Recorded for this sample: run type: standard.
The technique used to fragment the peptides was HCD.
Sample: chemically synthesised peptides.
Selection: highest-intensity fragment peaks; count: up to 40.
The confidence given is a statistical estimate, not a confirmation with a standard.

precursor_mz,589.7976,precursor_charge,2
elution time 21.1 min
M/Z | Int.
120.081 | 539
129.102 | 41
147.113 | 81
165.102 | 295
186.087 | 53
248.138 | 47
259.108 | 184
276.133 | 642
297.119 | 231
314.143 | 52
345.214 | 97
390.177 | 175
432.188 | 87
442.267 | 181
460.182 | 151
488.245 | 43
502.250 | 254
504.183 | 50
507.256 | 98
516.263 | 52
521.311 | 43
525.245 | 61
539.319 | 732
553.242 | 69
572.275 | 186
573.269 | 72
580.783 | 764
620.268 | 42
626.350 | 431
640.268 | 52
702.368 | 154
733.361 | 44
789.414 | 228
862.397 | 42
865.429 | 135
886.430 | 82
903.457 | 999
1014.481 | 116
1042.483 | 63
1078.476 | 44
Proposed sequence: FQNYSPPPTK
How sure: high
Elemental formula: C55H79N13O16 | Calculated monoisotopic mass: 1177.5768 Da | Error: +3.3 ppm | Share of listed intensity explained: 63% | Observed mass: 1177.581 Da
Peak annotations: 120.081 = imm. F, 129.102 = y1-H2O, 147.113 = y1, 248.138 = a2, 259.108 = b2-NH3, 276.133 = b2, 345.214 = y3, 390.177 = b3, 442.267 = y4, 507.256 = y9-H2O++, 516.263 = y9++, 521.311 = y5-H2O, 525.245 = a4, 539.319 = y5, 553.242 = b4, 626.350 = y6, 640.268 = b5, 789.414 = y7, 886.430 = y8-NH3, 903.457 = y8